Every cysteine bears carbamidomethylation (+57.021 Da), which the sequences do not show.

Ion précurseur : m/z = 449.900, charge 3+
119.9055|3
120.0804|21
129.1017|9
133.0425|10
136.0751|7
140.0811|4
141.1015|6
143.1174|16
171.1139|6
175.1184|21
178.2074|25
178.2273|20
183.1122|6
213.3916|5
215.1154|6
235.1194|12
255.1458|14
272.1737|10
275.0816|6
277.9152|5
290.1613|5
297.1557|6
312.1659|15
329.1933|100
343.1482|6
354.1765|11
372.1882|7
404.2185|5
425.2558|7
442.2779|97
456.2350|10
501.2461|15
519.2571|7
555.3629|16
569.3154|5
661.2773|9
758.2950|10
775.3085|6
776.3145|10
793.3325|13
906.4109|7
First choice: EK[GG]FCNLIGPR
Confidence: 99%
Molecular formula: C58H94N18O17S | Monoisotopic mass: 1346.6765 Da | Share of listed intensity explained: 71% | Species: Homo sapiens | Measured neutral mass: 1346.678 Da
What each peak is:
120.0804 immonium F
133.0425 immonium C(cam)
143.1174 int(IG-CO)
171.1139 int(IG)
175.1184 y1
255.1458 y2-NH3
272.1737 y2
275.0816 int(CN)
312.1659 y3-NH3
329.1933 y3
354.1765 b2-H2O
372.1882 b2
425.2558 y4-NH3
442.2779 y4
501.2461 b3-H2O
519.2571 b3
555.3629 y5
661.2773 b4-H2O
793.3325 b5
906.4109 b6

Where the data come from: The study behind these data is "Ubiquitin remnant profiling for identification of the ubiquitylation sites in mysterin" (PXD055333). Sample organism: Homo sapiens. Sample conditions: strain: HEK293T; material: cells; genotype: mysterin RING finger mutant (H4014N) overexpression; extract: K-ε-GG ubiquitin remnant peptide enrichment. Proteins were proteolysed with trypsin. How were the spectra acquired? On Orbitrap Fusion Lumos, using HCD.